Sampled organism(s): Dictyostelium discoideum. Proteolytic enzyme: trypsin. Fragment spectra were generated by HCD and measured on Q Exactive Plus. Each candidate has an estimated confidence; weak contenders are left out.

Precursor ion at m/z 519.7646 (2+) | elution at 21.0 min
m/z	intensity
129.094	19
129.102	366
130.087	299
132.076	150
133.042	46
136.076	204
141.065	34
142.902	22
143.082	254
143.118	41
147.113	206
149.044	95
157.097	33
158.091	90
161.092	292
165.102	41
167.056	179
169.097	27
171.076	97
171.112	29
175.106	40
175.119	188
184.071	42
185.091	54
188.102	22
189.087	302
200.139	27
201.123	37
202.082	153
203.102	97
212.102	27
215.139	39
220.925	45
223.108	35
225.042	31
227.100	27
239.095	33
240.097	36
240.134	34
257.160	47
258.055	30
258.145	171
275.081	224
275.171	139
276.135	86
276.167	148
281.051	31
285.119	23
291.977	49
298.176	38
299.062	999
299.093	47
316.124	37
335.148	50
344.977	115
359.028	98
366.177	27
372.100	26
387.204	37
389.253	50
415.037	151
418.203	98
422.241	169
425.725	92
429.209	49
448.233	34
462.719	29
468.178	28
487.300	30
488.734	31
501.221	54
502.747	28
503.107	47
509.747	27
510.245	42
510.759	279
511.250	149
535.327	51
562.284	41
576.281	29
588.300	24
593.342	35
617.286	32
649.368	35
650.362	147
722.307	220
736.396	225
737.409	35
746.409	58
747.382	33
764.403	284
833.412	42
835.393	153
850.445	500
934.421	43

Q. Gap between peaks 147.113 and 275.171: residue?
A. Observed 128.058, residue mass 128.059, matched to glutamine (Q).

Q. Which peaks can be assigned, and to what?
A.
  147.113 y1 +K
  275.171 y2 +Q
  422.241 y3 +F
  535.327 y4 +L
  649.368 y5 +N
  736.396 y6 +S
  850.445 y7 +N
  425.725 y7^2+
  189.087 b2 +ST
  617.286 b6
  129.102 y1-18
  130.087 y1-17
  257.160 y2-18
  258.145 y2-17
  833.412 y7-17
  171.076 b2-18
  285.119 b3-18
  161.092 a2
  510.759 prec-18^2+
  511.250 prec-17^2+
  316.124 int(NSN)
  429.209 int(NSNL)

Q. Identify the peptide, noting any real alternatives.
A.
1. STNSNLFQK (prob. 99%)